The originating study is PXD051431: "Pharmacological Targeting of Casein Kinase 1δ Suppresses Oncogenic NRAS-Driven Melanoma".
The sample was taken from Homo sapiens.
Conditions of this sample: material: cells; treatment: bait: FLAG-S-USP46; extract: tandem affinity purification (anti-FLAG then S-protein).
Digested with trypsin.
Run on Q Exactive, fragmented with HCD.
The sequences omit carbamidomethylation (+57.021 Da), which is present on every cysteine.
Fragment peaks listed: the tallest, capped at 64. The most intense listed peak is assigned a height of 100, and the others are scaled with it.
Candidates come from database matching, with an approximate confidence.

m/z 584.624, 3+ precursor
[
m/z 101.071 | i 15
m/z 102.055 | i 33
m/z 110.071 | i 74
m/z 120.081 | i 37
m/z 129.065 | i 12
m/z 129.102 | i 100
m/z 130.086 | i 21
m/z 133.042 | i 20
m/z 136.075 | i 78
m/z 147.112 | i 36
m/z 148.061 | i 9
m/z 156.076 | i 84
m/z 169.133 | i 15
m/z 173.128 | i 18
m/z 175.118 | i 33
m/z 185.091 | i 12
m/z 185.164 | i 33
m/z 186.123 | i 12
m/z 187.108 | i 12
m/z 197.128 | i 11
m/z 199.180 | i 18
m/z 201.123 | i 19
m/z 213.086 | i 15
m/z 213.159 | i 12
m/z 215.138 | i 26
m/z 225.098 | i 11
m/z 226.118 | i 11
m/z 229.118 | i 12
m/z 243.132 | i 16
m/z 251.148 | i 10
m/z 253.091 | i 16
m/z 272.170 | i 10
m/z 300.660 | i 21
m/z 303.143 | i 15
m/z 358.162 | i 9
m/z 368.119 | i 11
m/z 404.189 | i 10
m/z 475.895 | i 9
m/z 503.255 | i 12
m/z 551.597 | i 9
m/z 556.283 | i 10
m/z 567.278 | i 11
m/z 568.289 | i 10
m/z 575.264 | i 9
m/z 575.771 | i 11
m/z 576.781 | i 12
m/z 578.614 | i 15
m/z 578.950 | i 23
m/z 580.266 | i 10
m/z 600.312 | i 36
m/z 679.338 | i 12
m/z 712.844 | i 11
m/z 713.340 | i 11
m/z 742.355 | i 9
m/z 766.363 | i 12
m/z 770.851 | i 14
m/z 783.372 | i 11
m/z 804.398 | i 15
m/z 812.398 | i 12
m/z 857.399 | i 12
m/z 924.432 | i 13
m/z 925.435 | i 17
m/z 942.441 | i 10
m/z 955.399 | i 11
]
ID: VLDHDVSKEEPVTFH
Confidence in the match: firm, 99%
Modified residues: none | Protein's organism: Homo sapiens
Ions assigned:
imm E	102.055
imm H	110.071
imm F	120.081
y1	156.076
a2	185.164
b2	213.159
y4-H2O++	243.132
y5++	300.660
y2	303.143
int. DHD	368.119
y3	404.189
y4	503.255
y14+++	551.597
b10++	576.781
p-H2O+++	578.614
p-NH3+++	578.950
b5	580.266
y5	600.312
b6	679.338
y12++	712.844
y12++ isotope	713.340
b7	766.363